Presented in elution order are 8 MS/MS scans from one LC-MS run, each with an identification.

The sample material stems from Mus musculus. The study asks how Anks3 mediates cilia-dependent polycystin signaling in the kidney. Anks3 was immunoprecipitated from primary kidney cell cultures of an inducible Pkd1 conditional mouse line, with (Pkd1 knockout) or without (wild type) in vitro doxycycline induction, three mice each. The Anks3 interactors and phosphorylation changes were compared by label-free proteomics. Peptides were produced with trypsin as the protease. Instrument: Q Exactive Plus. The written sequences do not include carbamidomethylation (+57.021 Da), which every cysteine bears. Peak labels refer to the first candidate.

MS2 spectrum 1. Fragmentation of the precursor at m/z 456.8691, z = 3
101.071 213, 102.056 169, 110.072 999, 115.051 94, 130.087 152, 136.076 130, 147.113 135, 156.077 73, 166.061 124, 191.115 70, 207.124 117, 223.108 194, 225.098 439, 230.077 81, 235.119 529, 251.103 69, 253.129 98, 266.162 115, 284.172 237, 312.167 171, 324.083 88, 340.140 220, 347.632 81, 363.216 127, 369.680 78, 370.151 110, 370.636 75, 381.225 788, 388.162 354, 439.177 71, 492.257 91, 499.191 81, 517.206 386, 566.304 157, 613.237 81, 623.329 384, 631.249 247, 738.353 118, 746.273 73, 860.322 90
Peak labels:
m/z 110.072: Imm-H
m/z 381.225: y3
m/z 235.119: int. PH
m/z 225.098: b2
m/z 517.206: b4
m/z 623.329: y6
m/z 388.162: b3
m/z 631.249: b5
m/z 284.172: y2
m/z 101.071: Imm-Q
m/z 223.108: int. SY-CO
m/z 312.167: y6^2
m/z 102.056: Imm-E
m/z 566.304: y5
m/z 130.087: y1-NH3
m/z 147.113: y1
m/z 136.076: Imm-Y
m/z 363.216: y3-H2O
m/z 738.353: y7
m/z 207.124: int. PH-CO
m/z 266.162: y2-H2O
m/z 370.151: b3-H2O
m/z 115.051: int. GG
m/z 492.257: y4-NH3
m/z 860.322: b8
m/z 499.191: b4-H2O
m/z 230.077: int. ND
m/z 613.237: b5-H2O
m/z 369.680: y7^2
m/z 746.273: b6
m/z 191.115: y3^2
m/z 251.103: int. SY
Call: HSYENDGGQPHK (near certain)

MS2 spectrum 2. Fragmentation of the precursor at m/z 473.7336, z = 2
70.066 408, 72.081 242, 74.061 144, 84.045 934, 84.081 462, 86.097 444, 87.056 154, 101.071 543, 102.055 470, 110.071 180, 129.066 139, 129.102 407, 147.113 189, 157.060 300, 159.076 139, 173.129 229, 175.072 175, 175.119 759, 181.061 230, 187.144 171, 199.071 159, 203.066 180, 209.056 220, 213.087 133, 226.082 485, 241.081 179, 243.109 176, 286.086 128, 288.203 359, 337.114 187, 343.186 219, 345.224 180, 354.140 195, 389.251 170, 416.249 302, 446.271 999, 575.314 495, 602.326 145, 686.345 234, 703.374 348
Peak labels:
m/z 446.271: y4
m/z 84.045: Imm-E-H2O
m/z 175.119: y1
m/z 101.071: Imm-Q
m/z 575.314: y5
m/z 226.082: b2-H2O
m/z 102.055: a1
m/z 86.097: Imm-L/I
m/z 288.203: y2
m/z 703.374: y6
m/z 686.345: y6-NH3
m/z 343.186: y6-H2O^2
m/z 354.140: b3-H2O
m/z 243.109: int. NQ
m/z 389.251: y3
m/z 87.056: Imm-N
m/z 74.061: Imm-T
m/z 159.076: int. GT
Call: ENQEGTLR (near certain)

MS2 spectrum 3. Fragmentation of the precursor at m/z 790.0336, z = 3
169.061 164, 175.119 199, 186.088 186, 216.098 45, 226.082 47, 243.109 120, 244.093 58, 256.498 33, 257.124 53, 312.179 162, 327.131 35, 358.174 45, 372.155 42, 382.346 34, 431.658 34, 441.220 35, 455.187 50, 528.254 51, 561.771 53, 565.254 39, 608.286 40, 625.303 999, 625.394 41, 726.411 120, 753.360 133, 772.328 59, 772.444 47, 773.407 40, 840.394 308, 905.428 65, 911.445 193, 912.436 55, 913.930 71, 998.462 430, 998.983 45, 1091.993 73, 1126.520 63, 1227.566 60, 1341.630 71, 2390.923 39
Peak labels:
m/z 625.303: y5
m/z 998.462: y9
m/z 840.394: y7
m/z 175.119: y1
m/z 911.445: y8
m/z 186.088: b2
m/z 169.061: b2-NH3
m/z 312.179: y2
m/z 753.360: y6
m/z 243.109: b3
m/z 1091.993: y20^2
m/z 1341.630: y12
m/z 913.930: y16^2
m/z 1126.520: y10
m/z 1227.566: y11
m/z 244.093: int. GEG
m/z 257.124: int. QQ
m/z 528.254: y4
m/z 226.082: b3-NH3
m/z 998.983: y18^2
m/z 358.174: int. TQQ
m/z 216.098: int. NT
m/z 372.155: b4
m/z 608.286: y5-NH3
m/z 441.220: y3
Call: GQGEGLTQQQNTQSASQPSEHR (near certain)

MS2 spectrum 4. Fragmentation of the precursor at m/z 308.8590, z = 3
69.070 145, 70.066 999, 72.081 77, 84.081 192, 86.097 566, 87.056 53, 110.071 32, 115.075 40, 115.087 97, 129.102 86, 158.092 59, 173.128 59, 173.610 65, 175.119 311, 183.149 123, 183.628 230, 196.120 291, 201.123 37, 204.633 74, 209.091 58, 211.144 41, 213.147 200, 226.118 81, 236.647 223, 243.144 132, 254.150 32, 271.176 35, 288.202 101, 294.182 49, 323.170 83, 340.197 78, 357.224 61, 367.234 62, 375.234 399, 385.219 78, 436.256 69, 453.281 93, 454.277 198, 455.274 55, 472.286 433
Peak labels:
m/z 70.066: Imm-P
m/z 86.097: Imm-L/I
m/z 472.286: y4
m/z 375.234: y3
m/z 175.119: y1
m/z 236.647: y4^2
m/z 454.277: y4-H2O
m/z 84.081: Imm-K-NH3
m/z 243.144: b2
m/z 183.149: int. PI-CO
m/z 288.202: y2
m/z 453.281: b4
m/z 323.170: b3-NH3
m/z 226.118: b2-NH3
m/z 340.197: b3
m/z 436.256: b4-NH3
m/z 357.224: y3-H2O
m/z 173.128: int. SL-CO
m/z 158.092: y1-NH3
m/z 87.056: a1
m/z 211.144: int. PI
m/z 201.123: int. SL
m/z 271.176: y2-NH3
Call: NKPIPSLR (near certain)

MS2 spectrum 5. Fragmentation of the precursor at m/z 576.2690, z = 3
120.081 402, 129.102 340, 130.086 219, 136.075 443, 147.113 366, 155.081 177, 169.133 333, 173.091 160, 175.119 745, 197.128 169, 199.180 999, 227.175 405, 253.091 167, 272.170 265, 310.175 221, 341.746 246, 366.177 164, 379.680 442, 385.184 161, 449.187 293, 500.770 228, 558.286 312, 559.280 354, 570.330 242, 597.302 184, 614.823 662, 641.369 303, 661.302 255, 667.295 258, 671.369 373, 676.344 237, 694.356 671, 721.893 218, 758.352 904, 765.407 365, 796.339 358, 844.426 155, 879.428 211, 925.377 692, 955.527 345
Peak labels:
m/z 199.180: a2
m/z 758.352: y6
m/z 694.356: y6-CH4SO
m/z 136.075: Imm-Y
m/z 379.680: y6^2
m/z 227.175: b2
m/z 120.081: Imm-F
m/z 147.113: y1
m/z 129.102: y1-H2O
m/z 449.187: int. PGFM[Oxidation]
m/z 661.302: y5
m/z 310.175: y2
m/z 130.086: y1-NH3
m/z 597.302: y5-CH4SO
m/z 366.177: int. LDH
Call: LLDHM[Oxidation]QNTPGFM[Oxidation]YK (very likely)

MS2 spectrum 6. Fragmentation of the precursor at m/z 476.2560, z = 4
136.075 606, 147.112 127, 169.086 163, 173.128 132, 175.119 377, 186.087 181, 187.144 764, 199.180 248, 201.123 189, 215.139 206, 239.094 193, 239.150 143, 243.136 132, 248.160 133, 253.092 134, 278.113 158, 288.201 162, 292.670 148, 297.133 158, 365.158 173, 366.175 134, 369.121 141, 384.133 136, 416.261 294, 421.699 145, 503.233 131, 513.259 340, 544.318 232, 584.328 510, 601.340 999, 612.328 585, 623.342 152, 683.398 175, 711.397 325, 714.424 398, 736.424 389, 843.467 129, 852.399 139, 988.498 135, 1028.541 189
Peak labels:
m/z 601.340: y5
m/z 136.075: Imm-Y
m/z 612.328: b5
m/z 584.328: a5
m/z 714.424: y6
m/z 175.119: y1
m/z 513.259: b4
m/z 711.397: b6
m/z 416.261: y3
m/z 544.318: y4
m/z 215.139: int. EI-CO
m/z 1028.541: y10
m/z 186.087: int. GQ
m/z 683.398: a6
m/z 288.201: y2
m/z 278.113: int. YGG
m/z 239.150: b2-NH3
m/z 988.498: b9
m/z 243.136: int. EI
m/z 843.467: y7
Call: VRPCVVYGGAEIGQQIR (near certain)

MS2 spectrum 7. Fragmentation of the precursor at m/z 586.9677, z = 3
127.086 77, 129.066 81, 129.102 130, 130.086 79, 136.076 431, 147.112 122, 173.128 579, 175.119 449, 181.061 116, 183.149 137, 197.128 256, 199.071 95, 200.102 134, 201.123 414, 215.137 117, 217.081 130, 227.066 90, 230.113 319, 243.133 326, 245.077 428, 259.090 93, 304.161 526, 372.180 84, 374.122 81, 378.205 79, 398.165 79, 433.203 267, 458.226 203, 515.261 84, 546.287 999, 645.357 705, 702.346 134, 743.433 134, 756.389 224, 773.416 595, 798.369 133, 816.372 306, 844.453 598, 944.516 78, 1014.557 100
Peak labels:
m/z 546.287: y4
m/z 645.357: y5
m/z 844.453: y7
m/z 773.416: y6
m/z 173.128: a2
m/z 304.161: y2
m/z 175.119: y1
m/z 201.123: b2
m/z 243.133: int. LE
m/z 816.372: b8
m/z 433.203: y3
m/z 756.389: y6-NH3
m/z 458.226: b4
m/z 200.102: int. AQ
m/z 798.369: b8-H2O
m/z 217.081: int. SE
m/z 215.137: int. LE-CO
m/z 1014.557: y9
m/z 199.071: int. SE-H2O
m/z 259.090: int. EE
m/z 378.205: y6-H2O^2
Call: SLEQSEAAVAQVLEER (near certain)

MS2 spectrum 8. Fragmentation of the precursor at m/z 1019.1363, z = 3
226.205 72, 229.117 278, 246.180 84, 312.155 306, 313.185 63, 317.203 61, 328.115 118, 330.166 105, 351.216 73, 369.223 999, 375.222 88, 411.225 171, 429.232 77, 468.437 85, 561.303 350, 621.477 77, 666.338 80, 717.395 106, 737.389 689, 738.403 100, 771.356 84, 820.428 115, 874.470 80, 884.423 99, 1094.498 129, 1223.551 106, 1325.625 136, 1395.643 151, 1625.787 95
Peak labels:
m/z 561.303: y4
m/z 312.155: b3-H2O
m/z 229.117: b2
m/z 411.225: b4-H2O
m/z 1395.643: y12
m/z 1094.498: y9
m/z 717.395: y6
m/z 1223.551: y10
m/z 330.166: b3
m/z 375.222: y3
m/z 771.356: b8-H2O
m/z 246.180: y2
m/z 429.232: b4
Call: DLTVGTMAQDLGLETDATEDDFGVWEVK (very likely)